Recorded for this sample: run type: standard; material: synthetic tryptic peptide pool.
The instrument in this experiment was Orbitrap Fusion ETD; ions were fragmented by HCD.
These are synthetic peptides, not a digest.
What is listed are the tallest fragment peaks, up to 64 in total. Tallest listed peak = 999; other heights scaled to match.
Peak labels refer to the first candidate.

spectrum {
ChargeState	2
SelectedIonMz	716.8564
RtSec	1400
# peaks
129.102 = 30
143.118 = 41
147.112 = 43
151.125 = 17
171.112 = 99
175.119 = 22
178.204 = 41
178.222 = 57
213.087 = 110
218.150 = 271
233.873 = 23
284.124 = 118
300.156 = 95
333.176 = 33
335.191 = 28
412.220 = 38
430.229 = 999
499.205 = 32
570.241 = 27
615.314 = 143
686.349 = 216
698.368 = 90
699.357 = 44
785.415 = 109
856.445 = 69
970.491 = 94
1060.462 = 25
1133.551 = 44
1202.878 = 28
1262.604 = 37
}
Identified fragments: y1 147.11; y3 333.18; y6 615.31; y7 686.35; y8 785.42; y9 856.45; y10 970.49; y11 1133.55; y12 1262.60; b2 171.11; b3 300.16; y1-H2O 129.10; a2 143.12
Top candidate: AVEYNAVAGPQGEK 0.95; else AVEYNAVAGQPGEK 0.05
Matched intensity: 35%; Bond coverage: 9 of 13; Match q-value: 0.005; Observed mass: 1431.698 Da; Order not shown by the fragments: A1-V2, G9-Q11, G12-E13